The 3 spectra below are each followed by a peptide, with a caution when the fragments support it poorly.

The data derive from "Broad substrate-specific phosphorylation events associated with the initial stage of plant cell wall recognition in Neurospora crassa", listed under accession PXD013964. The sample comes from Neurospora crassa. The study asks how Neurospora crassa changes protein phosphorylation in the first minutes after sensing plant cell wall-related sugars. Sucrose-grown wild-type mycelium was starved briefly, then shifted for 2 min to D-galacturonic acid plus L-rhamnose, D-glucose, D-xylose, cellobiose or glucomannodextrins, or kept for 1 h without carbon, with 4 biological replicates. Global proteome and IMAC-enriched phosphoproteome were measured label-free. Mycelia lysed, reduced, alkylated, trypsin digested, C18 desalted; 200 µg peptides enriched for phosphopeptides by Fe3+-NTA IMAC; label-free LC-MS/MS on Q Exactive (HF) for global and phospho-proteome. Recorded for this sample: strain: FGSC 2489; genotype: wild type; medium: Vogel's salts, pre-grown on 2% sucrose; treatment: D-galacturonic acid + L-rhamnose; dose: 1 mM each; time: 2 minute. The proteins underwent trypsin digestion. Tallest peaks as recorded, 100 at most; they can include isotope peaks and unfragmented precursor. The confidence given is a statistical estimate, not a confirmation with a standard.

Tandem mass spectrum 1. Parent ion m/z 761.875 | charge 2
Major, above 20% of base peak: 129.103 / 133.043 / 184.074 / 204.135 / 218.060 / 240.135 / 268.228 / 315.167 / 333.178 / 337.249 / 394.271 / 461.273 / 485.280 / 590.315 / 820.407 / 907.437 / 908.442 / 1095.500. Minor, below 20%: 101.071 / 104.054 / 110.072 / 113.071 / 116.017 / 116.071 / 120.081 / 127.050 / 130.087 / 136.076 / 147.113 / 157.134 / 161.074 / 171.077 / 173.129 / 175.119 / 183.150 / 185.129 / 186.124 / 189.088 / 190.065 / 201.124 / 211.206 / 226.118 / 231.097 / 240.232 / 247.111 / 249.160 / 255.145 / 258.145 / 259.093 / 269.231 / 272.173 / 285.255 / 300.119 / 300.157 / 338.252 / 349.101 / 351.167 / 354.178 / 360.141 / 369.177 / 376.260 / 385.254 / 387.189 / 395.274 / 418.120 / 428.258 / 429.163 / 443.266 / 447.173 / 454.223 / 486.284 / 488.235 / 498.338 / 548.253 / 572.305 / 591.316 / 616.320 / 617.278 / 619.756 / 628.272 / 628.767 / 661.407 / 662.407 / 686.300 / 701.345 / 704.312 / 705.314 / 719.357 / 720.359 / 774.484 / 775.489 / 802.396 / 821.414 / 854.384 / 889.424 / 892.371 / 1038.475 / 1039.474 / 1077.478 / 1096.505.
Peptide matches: {"KGQQYPAC[Carbamidomethyl]ESGIGK": 0.30}
Identified fragments:
imm Q	101.071
y1-H2O+	129.103
y1-NH3+	130.087
imm C(cam)	133.043
imm Y	136.076
y1+	147.113
b2+	186.124
y2+	204.135
y5-H2O+	443.266
y5+	461.273
y6-H2O+	572.305
y6+	590.315
y6+ isotope	591.316

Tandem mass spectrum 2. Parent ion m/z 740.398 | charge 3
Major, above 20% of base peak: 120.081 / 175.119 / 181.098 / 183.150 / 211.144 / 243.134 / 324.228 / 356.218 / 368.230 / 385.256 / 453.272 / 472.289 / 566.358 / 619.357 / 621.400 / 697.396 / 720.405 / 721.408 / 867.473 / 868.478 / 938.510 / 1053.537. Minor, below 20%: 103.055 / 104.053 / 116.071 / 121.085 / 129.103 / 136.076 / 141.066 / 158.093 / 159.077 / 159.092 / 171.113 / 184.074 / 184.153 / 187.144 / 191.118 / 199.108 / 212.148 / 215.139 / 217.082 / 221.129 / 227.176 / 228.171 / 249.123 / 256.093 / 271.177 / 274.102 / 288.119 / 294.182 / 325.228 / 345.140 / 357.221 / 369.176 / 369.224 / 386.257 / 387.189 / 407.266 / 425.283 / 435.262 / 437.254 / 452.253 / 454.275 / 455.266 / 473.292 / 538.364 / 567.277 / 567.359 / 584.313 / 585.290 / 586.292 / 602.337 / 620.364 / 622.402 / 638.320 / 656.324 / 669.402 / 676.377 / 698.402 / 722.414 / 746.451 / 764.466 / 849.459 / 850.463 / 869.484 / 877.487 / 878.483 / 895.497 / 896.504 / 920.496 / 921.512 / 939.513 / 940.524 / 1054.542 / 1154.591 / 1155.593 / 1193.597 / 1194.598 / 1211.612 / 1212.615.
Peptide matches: not identified

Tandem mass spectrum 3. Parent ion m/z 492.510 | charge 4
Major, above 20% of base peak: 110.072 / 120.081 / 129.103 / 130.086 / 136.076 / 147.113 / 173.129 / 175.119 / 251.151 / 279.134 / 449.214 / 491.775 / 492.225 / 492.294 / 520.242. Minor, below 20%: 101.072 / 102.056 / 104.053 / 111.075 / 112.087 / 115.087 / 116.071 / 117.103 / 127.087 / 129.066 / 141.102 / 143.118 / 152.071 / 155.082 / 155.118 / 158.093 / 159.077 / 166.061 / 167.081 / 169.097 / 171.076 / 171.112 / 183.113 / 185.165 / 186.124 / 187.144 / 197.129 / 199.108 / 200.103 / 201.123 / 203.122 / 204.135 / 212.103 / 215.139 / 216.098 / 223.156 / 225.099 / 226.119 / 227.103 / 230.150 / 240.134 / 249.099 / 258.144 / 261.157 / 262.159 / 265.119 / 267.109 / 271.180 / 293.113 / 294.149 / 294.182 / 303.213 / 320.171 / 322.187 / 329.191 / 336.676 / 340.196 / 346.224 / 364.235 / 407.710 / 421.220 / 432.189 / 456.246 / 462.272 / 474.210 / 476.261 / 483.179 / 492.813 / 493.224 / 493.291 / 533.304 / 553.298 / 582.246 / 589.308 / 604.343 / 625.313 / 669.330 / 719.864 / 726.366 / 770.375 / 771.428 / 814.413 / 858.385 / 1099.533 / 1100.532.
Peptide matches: {"LGASSLPNKPGMPQGNDRK": 0.70}
Identified fragments:
imm Q	101.072
imm M	104.053
imm R-NH3	112.087
y1-H2O+	129.103
y1-NH3+	130.086
a2+	143.118
y1+	147.113
b2+	171.112
y2+	303.213
y7++	407.710
y5+	589.308
y13++	719.864
y7+	814.413
y10+	1099.533
y10+ isotope	1100.532